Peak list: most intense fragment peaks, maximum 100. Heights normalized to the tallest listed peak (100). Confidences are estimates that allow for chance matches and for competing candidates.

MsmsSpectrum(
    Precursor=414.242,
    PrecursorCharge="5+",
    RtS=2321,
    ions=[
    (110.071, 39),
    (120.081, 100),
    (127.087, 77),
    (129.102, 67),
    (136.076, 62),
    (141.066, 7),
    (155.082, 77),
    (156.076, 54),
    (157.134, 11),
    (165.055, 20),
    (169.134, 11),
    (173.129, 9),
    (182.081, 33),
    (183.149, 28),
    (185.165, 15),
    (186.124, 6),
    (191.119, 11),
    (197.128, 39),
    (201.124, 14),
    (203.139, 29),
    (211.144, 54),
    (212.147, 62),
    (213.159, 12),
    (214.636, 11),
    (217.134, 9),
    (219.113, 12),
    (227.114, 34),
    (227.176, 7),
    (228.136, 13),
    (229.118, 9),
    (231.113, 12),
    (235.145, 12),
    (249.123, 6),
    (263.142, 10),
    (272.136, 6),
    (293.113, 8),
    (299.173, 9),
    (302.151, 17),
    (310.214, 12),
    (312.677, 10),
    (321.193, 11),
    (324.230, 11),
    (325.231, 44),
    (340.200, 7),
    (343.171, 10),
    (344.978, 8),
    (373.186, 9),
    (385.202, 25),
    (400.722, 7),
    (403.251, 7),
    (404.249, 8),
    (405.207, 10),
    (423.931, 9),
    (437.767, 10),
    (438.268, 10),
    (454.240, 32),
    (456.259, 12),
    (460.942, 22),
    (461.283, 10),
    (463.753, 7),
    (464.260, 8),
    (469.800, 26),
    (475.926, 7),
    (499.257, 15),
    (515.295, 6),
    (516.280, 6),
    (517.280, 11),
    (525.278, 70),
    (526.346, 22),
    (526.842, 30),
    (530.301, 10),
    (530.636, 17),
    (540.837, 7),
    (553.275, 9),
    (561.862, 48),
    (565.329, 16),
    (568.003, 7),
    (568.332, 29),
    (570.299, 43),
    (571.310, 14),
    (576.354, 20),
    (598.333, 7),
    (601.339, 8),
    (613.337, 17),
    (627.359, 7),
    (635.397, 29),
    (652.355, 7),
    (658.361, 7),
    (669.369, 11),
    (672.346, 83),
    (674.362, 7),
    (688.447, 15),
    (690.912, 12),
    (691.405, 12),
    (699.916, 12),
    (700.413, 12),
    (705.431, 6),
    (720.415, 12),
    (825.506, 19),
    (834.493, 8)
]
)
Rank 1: ADRLNVEFALIHKERKK, probability 99%
Calculated mass: 2066.1749 Da
Source protein: Ribose-phosphate pyrophosphokinase 2 (PRPS2, P11908)
Labelled peaks: {"H immonium": 110.071, "F immonium": 120.081, "y1-H2O+": 129.102, "b3+": 343.171, "y6-H2O++": 404.249, "y10+++": 423.931, "b4+": 456.259, "y7-NH3++": 461.283, "y7++": 469.800, "y8++": 526.346, "b5-NH3+": 553.275, "y9++": 561.862, "b5+": 570.299, "b15+++": 598.333, "b11-NH3++": 613.337, "y10++": 635.397, "b6+": 669.369, "y5+": 688.447, "y11-H2O++": 690.912, "y11-NH3++": 691.405, "y11++": 699.916, "y11++ isotope": 700.413, "y6+": 825.506}

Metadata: Species in the dataset: Escherichia coli and Homo sapiens. The sample: strain: A549; material: cells. The peptides were analyzed without enzymatic digestion. The spectra come from Orbitrap Exploris 480, and fragmentation was by HCD.